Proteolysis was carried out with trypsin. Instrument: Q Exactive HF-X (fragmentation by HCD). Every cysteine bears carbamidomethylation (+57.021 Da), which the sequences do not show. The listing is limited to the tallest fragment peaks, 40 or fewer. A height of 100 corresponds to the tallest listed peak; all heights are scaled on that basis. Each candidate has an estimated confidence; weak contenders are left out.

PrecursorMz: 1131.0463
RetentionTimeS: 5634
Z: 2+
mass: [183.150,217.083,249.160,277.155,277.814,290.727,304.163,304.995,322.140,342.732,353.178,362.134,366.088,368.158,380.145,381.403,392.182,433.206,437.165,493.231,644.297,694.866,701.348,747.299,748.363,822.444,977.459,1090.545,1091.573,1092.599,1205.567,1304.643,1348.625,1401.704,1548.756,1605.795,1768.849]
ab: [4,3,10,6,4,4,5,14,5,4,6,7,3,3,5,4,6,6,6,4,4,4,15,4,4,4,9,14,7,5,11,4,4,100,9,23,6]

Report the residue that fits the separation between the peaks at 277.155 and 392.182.
The gap comes to 115.027. The residue that fits is aspartate (D), residue mass 115.027.

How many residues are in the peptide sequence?
The peptide is 19 residues long.

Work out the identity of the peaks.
{"y2+": 304.163, "y3+": 433.206, "y6+": 748.363, "y8+": 977.459, "y9+": 1090.545, "y10+": 1205.567, "y11+": 1304.643, "y12+": 1401.704, "y12++": 701.348, "y13+": 1548.756, "y14+": 1605.795, "y15+": 1768.849, "b2+": 277.155, "b3+": 392.182, "b4+": 493.231, "a2+": 249.160, "internal DT": 217.083, "internal TYG": 322.140, "internal YDT-H2O": 362.134, "internal YGF": 368.158, "internal YDT": 380.145, "internal DTYG": 437.165}

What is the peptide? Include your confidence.
LYDTYGFPVDLTQLMAEER
Probability: 0.99
Next best: none

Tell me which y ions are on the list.
y2, y3, y6, y8, y9, y10, y11, y12, y13, y14 and y15.